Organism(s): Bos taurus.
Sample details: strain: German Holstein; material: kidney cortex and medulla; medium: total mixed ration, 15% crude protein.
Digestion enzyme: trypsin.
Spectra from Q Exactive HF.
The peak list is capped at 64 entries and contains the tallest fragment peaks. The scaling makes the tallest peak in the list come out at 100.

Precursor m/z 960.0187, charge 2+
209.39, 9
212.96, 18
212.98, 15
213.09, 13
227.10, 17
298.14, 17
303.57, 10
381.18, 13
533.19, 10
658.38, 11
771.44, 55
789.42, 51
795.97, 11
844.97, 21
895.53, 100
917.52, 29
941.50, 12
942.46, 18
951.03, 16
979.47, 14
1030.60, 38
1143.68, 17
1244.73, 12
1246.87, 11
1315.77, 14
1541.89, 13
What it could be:
1. ETFPEATIIKPAEIFGR (very strong, 99%)
Molecular formula: C89H139N21O26; Explained intensity: 58%; Bonds covered: 8 of 16; Source protein: NADH dehydrogenase [ubiquinone] 1 alpha subcomplex subunit 9, mitochondrial (NDUFA9, P34943); Location: 193-209; Protein's organism: Bos taurus; Precursor neutral mass: 1918.023 Da
Fragment annotation:
209.39, 9 <?>
212.96, 18 <?>
212.98, 15 <?>
213.09, 13 <b2-H2O+>
227.10, 17 <int(PE)>
298.14, 17 <int(PEA)>
303.57, 10 <?>
381.18, 13 <?>
533.19, 10 <?>
658.38, 11 <y12++>
771.44, 55 <y14++>
789.42, 51 <y7+>
795.97, 11 <?>
844.97, 21 <y15++>
895.53, 100 <?>
917.52, 29 <y8+>
941.50, 12 <?>
942.46, 18 <?>
951.03, 16 <prec-H2O++>
979.47, 14 <?>
1030.60, 38 <y9+>
1143.68, 17 <y10+>
1244.73, 12 <y11+>
1246.87, 11 <?>
1315.77, 14 <y12+>
1541.89, 13 <y14+>